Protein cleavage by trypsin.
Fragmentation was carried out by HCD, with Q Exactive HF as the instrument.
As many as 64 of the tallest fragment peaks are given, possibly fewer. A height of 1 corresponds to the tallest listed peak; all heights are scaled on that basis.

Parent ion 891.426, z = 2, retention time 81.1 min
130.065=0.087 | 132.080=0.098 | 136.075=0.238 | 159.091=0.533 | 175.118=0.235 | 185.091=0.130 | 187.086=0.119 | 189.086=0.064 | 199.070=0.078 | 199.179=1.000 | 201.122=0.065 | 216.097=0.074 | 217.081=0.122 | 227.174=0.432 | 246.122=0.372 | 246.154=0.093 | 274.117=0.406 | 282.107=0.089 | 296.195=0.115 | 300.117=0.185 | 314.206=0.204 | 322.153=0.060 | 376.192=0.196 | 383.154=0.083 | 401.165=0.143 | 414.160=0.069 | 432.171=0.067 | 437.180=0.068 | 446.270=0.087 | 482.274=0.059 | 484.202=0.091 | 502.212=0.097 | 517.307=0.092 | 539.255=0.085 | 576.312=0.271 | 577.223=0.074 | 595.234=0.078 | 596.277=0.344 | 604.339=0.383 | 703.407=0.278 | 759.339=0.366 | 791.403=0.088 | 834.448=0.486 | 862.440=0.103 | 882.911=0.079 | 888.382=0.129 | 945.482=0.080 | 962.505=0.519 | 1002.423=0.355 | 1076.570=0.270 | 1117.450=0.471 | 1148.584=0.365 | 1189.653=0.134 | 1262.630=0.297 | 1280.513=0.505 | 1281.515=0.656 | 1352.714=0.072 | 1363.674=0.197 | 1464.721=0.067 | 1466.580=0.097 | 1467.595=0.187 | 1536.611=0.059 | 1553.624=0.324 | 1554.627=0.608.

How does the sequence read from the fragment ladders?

Precursor (2+) at m/z 891.426: neutral mass 1780.837 Da.

The y ladder begins at 19.018 (water plus a proton) and is read from the C-terminus:
y1 175.118: +156.100 = R
y2 246.154: +71.036 = A
y4 446.270: +200.116 = a gap, perhaps L/I + S, or T + V
y5 517.307: +71.037 = A
y6 604.339: +87.032 = S
y7 703.407: +99.068 = V
y8 834.448: +131.041 = M
y9 962.505: +128.057 = Q
y10 1148.584: +186.079 = W
y11 1262.630: +114.046 = N
y12 1363.674: +101.044 = T
y13 1464.721: +101.047 = T
From the last y ion to the whole peptide (MH+): 317.12 = a gap, perhaps M + W

That gives <317.12>TTNWQMVSA<200.116>AR; these steps do not settle the rest.

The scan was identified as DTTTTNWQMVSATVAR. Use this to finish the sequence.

317.12 Da is DTT, whose residues add up to 317.122.
200.116 Da is TV, whose residues add up to 200.116.
Its calculated mass is 1780.841 Da, and the precursor gives 1780.837.

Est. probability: 0.99
Matched peaks: 159.091: immonium W, 175.118: y(1), 189.086: a(2), 199.070: b(2)-H2O, 217.081: b(2), 246.154: y(2), 300.117: b(3)-H2O, 401.165: b(4)-H2O, 446.270: y(4), 502.212: b(5)-H2O, 517.307: y(5), 604.339: y(6), 703.407: y(7), 834.448: y(8), 882.911: parent-NH3++, 945.482: y(9)-NH3, 962.505: y(9), 1148.584: y(10), 1262.630: y(11), 1363.674: y(12), 1464.721: y(13)
Likely also present: LISWYDNEYGYSNR [z=2] - 227.174: b(2), 314.206: b(3), 376.192: y(3), 539.255: y(4), 596.277: y(5), 759.339: y(6), 888.382: y(7), 1002.423: y(8), 1117.450: y(9), 1280.513: y(10), 1553.624: y(12)